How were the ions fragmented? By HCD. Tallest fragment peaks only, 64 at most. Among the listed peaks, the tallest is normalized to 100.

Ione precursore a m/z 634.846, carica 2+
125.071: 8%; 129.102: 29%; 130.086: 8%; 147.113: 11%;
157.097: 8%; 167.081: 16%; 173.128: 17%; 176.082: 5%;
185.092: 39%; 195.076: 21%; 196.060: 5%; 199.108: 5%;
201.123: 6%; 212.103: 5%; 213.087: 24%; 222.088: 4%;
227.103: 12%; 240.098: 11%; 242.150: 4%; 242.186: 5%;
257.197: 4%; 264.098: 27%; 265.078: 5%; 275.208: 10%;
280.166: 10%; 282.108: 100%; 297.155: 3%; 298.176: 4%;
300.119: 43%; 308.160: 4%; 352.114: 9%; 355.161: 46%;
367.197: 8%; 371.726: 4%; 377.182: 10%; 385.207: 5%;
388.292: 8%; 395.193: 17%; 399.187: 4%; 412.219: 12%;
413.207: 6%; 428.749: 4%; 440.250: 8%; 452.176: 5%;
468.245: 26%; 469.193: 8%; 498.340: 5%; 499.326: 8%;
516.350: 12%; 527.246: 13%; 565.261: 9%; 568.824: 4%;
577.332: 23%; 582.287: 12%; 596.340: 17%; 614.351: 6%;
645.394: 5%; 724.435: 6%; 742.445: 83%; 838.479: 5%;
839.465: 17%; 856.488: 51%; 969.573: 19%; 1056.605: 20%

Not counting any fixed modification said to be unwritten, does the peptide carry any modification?
Modifications to report: none.

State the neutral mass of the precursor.
Subtract 1.00728 from the m/z and multiply the result by 2: 1267.677 Da.

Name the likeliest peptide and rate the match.
DPSLNPEQLKK
Estimated confidence: 0.99
Other contenders: n/a

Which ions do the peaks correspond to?
147.113 (y1) | 275.208 (y2) | 388.292 (y3) | 516.350 (y4) | 645.394 (y5) | 742.445 (y6) | 371.726 (y6++) | 856.488 (y7) | 428.749 (y7++) | 969.573 (y8) | 1056.605 (y9) | 577.332 (y10++) | 213.087 (b2) | 300.119 (b3) | 413.207 (b4) | 527.246 (b5) | 129.102 (y1-H2O) | 130.086 (y1-NH3) | 257.197 (y2-H2O) | 498.340 (y4-H2O) | 499.326 (y4-NH3) | 724.435 (y6-H2O) | 838.479 (y7-H2O) | 839.465 (y7-NH3) | 568.824 (y10-NH3++) | 195.076 (b2-H2O) | 282.108 (b3-H2O) | 395.193 (b4-H2O) | 185.092 (a2) | 385.207 (a4) | 173.128 (internal-SL-CO) | 199.108 (internal-PE-CO) | 201.123 (internal-SL) | 212.103 (internal-NP) | 227.103 (internal-PE) | 242.150 (internal-QL) | 242.186 (internal-LK) | 280.166 (internal-PSL-H2O) | 298.176 (internal-PSL) | 355.161 (internal-PEQ) | 412.219 (internal-PSLN) | 468.245 (internal-PEQL) | 596.340 (internal-PEQLK)

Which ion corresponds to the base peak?
At m/z 282.108: b3-H2O, corresponding to the first 3 residues (DPS), charge 1+ after loss of water.